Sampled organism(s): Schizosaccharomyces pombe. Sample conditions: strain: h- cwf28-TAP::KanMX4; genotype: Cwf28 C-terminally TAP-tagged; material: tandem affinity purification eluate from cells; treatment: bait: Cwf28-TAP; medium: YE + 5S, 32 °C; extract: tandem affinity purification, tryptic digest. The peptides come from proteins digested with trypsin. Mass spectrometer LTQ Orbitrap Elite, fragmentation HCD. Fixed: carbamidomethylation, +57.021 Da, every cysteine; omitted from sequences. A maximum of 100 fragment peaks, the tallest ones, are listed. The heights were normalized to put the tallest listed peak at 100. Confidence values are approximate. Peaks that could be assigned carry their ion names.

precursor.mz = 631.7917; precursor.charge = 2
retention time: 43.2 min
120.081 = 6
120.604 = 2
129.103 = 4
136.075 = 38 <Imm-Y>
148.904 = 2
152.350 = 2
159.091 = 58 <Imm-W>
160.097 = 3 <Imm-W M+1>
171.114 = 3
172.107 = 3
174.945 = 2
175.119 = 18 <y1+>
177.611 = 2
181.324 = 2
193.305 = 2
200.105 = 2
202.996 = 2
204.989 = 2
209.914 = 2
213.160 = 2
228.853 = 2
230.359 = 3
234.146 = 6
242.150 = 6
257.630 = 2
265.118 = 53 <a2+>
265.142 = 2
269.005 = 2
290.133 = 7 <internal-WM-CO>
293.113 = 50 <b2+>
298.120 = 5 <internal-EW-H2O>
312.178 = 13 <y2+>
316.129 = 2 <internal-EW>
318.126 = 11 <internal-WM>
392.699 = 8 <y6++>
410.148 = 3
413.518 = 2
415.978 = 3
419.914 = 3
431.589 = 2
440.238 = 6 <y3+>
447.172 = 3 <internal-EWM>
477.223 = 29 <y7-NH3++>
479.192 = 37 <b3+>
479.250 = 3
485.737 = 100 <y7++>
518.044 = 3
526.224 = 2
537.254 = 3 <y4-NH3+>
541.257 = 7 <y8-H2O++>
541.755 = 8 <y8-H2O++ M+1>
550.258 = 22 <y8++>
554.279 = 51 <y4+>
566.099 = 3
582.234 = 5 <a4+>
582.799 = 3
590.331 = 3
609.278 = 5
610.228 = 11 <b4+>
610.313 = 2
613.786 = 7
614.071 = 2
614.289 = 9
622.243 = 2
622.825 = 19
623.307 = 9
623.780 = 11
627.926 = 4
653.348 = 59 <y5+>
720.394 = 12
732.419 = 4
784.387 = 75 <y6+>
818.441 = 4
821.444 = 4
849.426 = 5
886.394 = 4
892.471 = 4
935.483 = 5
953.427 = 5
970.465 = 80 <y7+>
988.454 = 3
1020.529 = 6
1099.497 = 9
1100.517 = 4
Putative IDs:
#1 YEWMVNQHR	0.99
Calculated monoisotopic mass: 1261.5662 Da; Matched intensity: 77%; Bonds covered: 8 of 8; From protein: Uncharacterized protein C211.05 (SPBC211.05, Q9P7R6); Position in protein: 29-37; Species: Schizosaccharomyces pombe